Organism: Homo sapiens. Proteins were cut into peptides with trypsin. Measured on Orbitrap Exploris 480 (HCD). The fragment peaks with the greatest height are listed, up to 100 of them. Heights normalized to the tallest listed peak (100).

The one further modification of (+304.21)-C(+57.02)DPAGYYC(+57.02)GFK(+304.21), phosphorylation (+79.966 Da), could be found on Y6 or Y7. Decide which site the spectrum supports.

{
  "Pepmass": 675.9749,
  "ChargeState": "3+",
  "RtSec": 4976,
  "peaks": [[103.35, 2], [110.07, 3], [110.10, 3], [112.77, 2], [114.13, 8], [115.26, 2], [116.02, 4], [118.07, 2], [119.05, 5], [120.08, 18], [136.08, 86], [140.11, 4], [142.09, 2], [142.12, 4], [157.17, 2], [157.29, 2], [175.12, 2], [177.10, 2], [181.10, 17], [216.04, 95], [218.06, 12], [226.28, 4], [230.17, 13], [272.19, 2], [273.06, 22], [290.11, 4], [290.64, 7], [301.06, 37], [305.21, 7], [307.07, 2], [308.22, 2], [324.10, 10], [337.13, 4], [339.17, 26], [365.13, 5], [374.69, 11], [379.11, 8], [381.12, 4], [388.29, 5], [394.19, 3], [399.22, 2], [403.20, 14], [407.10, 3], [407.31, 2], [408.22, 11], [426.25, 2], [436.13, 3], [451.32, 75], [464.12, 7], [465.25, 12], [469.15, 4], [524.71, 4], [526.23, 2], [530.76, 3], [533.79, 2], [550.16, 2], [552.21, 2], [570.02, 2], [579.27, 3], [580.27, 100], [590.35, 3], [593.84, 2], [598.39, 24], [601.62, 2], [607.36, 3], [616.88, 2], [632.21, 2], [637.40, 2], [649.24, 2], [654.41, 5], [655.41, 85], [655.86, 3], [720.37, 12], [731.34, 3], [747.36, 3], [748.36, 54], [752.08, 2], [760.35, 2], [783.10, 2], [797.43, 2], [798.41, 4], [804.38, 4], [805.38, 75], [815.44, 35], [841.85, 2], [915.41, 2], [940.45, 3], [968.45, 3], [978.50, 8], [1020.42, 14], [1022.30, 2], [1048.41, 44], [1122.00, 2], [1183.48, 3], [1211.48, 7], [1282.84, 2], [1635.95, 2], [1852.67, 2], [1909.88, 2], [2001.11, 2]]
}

The modified site is Y6, giving (+304.21)-C(+57.02)DPAGY(+79.97)YC(+57.02)GFK(+304.21). The evidence from y5 at 978.50 and b6 at 1048.41 fits Y6 and not Y7.

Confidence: very high
Marked peaks: 451.32 (y1 +K(+304.21)); 598.39 (y2 +F); 655.41 (y3 +G); 815.44 (y4 +C(+57.02)); 408.22 (y4^2+); 978.50 (y5 +Y); 465.25 (b1 +(+304.21)-C(+57.02)); 580.27 (b2 +D); 748.36 (b4 +PA); 805.38 (b5 +G); 1048.41 (b6 +Y(+79.97)); 1211.48 (b7 +Y); 637.40 (y3-H2O); 797.43 (y4-H2O); 798.41 (y4-NH3); 720.37 (a4); 1020.42 (a6); 1183.48 (a7); 218.06 (C(+57.02)G internal); 273.06 (GY(+79.97)-CO internal); 301.06 (GY(+79.97) internal); 324.10 (YC(+57.02) internal); 365.13 (C(+57.02)GF internal); 379.11 (Y(+79.97)Y-CO internal); 381.12 (YC(+57.02)G internal); 407.10 (Y(+79.97)Y internal); 464.12 (GY(+79.97)Y internal); 469.15 (PAGY(+79.97) internal); 632.21 (PAGY(+79.97)Y internal); 120.08 (immonium F); 136.08 (immonium Y); 216.04 (immonium Y(ph)); 305.21 (whole tag)